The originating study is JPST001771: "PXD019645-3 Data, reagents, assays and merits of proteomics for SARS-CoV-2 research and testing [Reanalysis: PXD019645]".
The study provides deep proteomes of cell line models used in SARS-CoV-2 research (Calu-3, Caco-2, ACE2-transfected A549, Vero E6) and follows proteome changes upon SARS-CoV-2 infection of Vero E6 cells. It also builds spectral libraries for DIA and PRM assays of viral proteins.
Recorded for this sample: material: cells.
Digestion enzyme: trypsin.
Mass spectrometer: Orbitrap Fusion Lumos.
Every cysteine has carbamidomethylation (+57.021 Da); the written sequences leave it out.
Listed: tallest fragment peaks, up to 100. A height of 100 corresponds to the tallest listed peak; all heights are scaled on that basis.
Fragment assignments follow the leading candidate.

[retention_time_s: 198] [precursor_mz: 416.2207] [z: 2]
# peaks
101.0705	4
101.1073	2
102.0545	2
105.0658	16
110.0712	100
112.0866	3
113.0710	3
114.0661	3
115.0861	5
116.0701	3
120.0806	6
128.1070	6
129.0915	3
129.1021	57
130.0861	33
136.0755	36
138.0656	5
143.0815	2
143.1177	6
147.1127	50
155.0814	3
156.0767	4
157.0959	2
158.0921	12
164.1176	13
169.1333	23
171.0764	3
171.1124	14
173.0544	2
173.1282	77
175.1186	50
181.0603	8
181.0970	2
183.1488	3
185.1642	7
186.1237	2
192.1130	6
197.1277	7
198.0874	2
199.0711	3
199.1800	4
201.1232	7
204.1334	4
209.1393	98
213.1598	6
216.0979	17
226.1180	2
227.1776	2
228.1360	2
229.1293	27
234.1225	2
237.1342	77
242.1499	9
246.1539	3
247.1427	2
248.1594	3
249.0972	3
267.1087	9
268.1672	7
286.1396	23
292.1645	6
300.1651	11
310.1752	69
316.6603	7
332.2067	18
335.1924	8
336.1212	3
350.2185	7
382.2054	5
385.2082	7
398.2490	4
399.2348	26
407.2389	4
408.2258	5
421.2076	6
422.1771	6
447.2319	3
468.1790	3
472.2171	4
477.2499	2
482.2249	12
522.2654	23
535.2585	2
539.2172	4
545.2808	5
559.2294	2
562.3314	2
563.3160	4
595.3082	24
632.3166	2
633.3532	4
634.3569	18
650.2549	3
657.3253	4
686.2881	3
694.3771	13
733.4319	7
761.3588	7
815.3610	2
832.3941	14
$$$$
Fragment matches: 147.1127 = y1 +K; 310.1752 = y2 +Y; 482.2249 = y4 +GD; 595.3082 = y5 +I; 694.3771 = y6 +V; 237.1342 = b2 +HV; 350.2185 = b3 +I; 407.2389 = b4 +G; 522.2654 = b5 +D; 129.1021 = y1-18; 130.0861 = y1-17; 292.1645 = y2-18; 332.2067 = b3-18; 209.1393 = a2; 143.1177 = internal-IG-28; 171.1124 = internal-IG; 173.0544 = internal-GD; 185.1642 = internal-VI-28; 213.1598 = internal-VI; 286.1396 = internal-IGD; 336.1212 = internal-GDY; 385.2082 = internal-VIGD; 101.1073 = imm(K); 110.0712 = imm(H); 136.0755 = imm(Y)
Peptide matches:
* HVIGDYK | very high
Modifications: none
Molecular formula: C38H58N10O11
Calculated mass: 830.4287 Da
Precursor error: -2.2 ppm
Explained intensity: 56%
Bonds covered: 6 of 6
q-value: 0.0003
Observed mass: 830.427 Da